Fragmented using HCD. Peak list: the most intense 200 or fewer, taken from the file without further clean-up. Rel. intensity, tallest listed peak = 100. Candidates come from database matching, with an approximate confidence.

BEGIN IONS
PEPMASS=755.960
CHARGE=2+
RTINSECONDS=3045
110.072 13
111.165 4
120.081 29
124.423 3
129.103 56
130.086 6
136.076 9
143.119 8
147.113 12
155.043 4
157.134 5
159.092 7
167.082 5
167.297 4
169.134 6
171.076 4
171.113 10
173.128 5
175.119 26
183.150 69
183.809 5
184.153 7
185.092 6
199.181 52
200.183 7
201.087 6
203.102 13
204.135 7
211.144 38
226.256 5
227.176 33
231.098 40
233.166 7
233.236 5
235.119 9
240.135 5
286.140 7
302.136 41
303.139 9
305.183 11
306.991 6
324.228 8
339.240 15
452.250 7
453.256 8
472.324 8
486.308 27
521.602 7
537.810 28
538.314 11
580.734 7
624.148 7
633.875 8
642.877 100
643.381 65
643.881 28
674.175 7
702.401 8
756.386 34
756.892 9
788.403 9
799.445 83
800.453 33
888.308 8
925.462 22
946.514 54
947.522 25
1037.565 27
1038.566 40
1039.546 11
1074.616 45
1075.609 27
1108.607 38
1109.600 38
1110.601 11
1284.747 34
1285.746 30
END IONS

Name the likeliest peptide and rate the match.
ILPIKFPHLFTGK (0.99)

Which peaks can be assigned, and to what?
* 110.072 = imm(H)
* 120.081 = imm(F)
* 129.103 = y1-18
* 130.086 = y1-17
* 147.113 = y1
* 183.150 = int LP-28
* 184.153 = int LP-28 isotope
* 199.181 = a2
* 200.183 = a2 isotope
* 204.135 = y2
* 211.144 = int LP
* 227.176 = b2
* 235.119 = int PH
* 305.183 = y3
* 324.228 = b3
* 339.240 = int PIK
* 452.250 = y4
* 486.308 = int PIKF
* 537.810 = y9(2+)
* 538.314 = y9(2+) isotope
* 633.875 = y11-18(2+)
* 642.877 = y11(2+)
* 643.381 = y11(2+) isotope
* 643.881 = y11(2+) 2nd isotope
* 702.401 = y6
* 799.445 = y7
* 800.453 = y7 isotope
* 946.514 = y8
* 947.522 = y8 isotope
* 1074.616 = y9
* 1284.747 = y11
* 1285.746 = y11 isotope

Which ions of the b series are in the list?
b2 and b3.

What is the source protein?
Vacuolar protein sorting-associated protein 4A (VPS4A, Q9UN37), residues 144 to 156; it is shared, with other genes numbering 1.

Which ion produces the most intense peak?
Identity of m/z 642.877: y11(2+) - the last 11 residues (PIKFPHLFTGK), charge 2+.